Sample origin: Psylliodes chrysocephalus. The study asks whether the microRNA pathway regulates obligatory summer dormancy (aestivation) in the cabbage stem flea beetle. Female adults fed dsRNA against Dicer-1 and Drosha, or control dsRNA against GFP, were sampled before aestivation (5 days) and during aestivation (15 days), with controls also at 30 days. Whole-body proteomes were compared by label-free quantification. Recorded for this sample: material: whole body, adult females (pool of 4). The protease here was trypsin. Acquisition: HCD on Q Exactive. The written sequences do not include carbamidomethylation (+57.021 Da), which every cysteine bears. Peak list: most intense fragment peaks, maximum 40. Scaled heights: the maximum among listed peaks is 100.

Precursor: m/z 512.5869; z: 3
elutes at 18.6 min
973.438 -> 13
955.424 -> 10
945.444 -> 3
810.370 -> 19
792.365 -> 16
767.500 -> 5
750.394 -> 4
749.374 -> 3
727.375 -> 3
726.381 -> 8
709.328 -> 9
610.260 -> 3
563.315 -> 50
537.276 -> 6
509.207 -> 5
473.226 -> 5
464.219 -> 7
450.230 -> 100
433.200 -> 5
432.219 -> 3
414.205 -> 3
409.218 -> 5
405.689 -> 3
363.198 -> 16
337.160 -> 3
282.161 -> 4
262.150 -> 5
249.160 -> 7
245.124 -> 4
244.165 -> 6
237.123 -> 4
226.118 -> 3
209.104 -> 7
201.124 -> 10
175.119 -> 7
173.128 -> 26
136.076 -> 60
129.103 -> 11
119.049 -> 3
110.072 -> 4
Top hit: SIAHQGDTYISTSR
Match probability: 99%
Formula: C64H102N20O24; Error: +0.8 ppm; Intensity explained: 86%; Backbone bonds with an ion: 10 of 13; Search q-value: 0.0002; From protein: PDZ and LIM domain protein Zasp (PSYICH_LOCUS8488, A0A9P0CZ39); Residues: 1153-1166; Stretches of unproven order: S1-I2, A3-H4, G6-D7
Annotated peaks: 110.072 -> immonium H, 136.076 -> immonium Y, 173.128 -> a2, 175.119 -> y1, 201.124 -> b2, 209.104 -> int AH, 244.165 -> a3, 245.124 -> y2-NH3, 262.150 -> y2, 282.161 -> y5²⁺, 337.160 -> int AHQ, 363.198 -> y3, 405.689 -> b8²⁺, 409.218 -> b4, 432.219 -> y4-H2O, 433.200 -> y4-NH3, 450.230 -> y4, 537.276 -> b5, 563.315 -> y5, 709.328 -> b7, 726.381 -> y6, 792.365 -> b8-H2O, 810.370 -> b8, 945.444 -> a9, 955.424 -> b9-H2O, 973.438 -> b9